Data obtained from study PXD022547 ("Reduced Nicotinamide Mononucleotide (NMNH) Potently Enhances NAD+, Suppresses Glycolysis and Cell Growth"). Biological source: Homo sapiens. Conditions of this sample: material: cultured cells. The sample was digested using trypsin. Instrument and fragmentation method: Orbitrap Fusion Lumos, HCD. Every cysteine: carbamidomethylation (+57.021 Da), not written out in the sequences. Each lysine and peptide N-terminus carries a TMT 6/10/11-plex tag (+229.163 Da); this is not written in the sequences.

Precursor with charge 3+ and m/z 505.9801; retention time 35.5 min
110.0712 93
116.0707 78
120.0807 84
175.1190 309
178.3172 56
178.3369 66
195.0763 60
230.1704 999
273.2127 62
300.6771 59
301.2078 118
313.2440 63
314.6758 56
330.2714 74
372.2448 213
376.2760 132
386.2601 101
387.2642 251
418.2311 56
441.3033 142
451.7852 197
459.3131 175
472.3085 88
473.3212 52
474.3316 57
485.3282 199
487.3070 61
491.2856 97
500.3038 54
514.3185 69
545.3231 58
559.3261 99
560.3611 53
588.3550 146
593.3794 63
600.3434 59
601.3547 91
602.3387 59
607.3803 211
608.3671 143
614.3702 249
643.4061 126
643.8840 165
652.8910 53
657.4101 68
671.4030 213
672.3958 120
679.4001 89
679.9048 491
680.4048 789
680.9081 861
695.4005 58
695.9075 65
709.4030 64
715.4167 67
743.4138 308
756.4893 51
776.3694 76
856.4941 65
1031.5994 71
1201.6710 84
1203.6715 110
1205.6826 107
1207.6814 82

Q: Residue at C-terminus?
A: R, that is, arginine.

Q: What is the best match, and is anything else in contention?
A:
- AAIEEIKQR | 99%

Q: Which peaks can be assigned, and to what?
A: 175.1190 = y1 +R | 387.2642 = y4^2 +IKQ | 451.7852 = y5^2 +E | 1031.5994 = y6 +E | 608.3671 = y8^2 +AI | 301.2078 = b1 +A | 372.2448 = b2 +A | 485.3282 = b3 +I | 614.3702 = b4 +E | 743.4138 = b5 +E | 856.4941 = b6 +I | 607.3803 = b7^2 +K | 643.4061 = y3-NH3 | 756.4893 = y4-NH3 | 273.2127 = a1 | 715.4167 = a5 | 500.3038 = p-NH3^3 | 230.1704 = cleaved tag